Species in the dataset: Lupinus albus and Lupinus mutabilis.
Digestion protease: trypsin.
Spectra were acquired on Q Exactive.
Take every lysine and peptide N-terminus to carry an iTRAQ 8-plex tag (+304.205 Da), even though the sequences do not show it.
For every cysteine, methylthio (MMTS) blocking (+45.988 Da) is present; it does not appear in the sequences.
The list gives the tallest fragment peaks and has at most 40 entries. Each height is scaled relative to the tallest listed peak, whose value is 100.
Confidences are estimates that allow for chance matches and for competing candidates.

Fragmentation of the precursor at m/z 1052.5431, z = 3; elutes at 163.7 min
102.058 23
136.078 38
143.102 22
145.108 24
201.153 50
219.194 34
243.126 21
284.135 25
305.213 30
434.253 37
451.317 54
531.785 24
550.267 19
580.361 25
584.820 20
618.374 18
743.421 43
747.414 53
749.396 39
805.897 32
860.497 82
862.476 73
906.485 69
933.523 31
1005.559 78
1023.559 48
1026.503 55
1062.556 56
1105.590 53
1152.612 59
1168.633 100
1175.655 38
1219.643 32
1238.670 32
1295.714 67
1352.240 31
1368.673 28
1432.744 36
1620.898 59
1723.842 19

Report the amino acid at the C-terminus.
K = lysine.

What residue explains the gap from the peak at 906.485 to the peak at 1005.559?
Subtraction gives 99.074, which matches the residue mass of valine (V) (99.068).

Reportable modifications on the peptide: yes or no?
None to report.

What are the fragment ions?
- 451.317: y1 +K
- 580.361: y2 +E
- 743.421: y3 +Y
- 906.485: y4 +Y
- 1005.559: y5 +V
- 1175.655: y7 +AV
- 1432.744: y9 +EQ
- 434.253: b1 +E
- 618.374: b3 +IA
- 747.414: b4 +E
- 860.497: b5 +L
- 1023.559: b6 +Y
- 1152.612: b7 +E
- 1368.673: b9 +SE
- 1723.842: b12 +QNI
- 136.078: imm(Y)
- 305.213: intact tag

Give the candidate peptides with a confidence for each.
1. EIAELYESEQNIEQAVVYYEK | secure, 99%

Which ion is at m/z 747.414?
Ion: b4. m/z: 747.414. Corresponds to the first 4 residues (EIAE), charge 1+.